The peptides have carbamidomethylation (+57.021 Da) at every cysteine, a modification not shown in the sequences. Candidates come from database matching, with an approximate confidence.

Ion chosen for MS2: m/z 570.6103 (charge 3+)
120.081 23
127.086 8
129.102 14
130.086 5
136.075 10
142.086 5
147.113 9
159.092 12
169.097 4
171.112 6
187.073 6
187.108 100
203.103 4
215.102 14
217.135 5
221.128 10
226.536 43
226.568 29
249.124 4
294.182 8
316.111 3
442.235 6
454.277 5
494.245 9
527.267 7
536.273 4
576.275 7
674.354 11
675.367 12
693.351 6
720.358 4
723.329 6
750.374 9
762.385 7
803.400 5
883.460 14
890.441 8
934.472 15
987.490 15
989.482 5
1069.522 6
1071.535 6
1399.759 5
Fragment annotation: 147.113 (y1+), 454.277 (y4+), 674.354 (y6+), 803.400 (y7+), 890.441 (y8+), 987.490 (y9+), 494.245 (y9++), 723.329 (b6+), 129.102 (y1-H2O+), 130.086 (y1-NH3+), 576.275 (b5-H2O+), 217.135 (a2+), 120.081 (immonium F), 136.075 (immonium Y)
First choice: FPTFTEPSEGYHGLK
Estimated confidence: good, 90%
Close rivals: none close
Modified residues: none | Intensity explained: 27% | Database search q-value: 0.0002 | Precursor neutral mass: 1708.809 Da

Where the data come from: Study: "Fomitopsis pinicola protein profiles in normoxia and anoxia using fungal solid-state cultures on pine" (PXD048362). The sample was prepared from Fomitopsis pinicola. Enzyme: trypsin. Instrument: Orbitrap Exploris 480.